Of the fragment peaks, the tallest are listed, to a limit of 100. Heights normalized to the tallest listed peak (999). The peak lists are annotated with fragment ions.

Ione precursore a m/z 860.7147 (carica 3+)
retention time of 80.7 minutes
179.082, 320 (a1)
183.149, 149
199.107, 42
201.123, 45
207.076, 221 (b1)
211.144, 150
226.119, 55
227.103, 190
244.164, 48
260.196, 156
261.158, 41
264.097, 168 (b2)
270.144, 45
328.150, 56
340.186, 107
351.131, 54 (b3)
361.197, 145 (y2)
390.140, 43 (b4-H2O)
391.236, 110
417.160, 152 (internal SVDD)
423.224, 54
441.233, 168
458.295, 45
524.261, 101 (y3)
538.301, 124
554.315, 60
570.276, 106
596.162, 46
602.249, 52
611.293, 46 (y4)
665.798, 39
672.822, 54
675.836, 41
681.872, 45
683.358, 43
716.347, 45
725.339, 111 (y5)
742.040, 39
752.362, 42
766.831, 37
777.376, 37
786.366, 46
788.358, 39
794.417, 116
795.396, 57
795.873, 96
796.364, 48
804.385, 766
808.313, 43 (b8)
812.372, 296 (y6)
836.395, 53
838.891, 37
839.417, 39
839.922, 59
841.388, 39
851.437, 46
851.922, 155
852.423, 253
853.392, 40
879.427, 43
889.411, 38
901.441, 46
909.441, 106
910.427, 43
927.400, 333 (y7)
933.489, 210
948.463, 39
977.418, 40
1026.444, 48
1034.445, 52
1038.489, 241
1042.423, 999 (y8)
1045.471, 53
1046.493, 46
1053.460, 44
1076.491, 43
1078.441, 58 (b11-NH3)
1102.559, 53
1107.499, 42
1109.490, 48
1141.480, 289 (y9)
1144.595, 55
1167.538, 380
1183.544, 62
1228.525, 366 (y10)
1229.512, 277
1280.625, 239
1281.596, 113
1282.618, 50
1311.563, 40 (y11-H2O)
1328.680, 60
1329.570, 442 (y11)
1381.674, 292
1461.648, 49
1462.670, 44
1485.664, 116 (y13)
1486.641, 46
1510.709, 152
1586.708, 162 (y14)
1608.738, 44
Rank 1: [+43.0058]-YGSGSGQQSVTGVTSVDDSNSYWR, 0.99
Calculated monoisotopic mass: 2579.1161 Da
Intensity explained: 38%
Backbone bonds with an ion: 16 of 23
Species: Homo sapiens
Neutral mass: 2579.122 Da

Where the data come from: The origin of the sample is Homo sapiens. The sample: strain: U2OS; treatment: untreated; time: 0 h; extract: His10-SUMO-2 conjugate purification (denaturing). Protease for the digest: trypsin. Fragmentation method: HCD.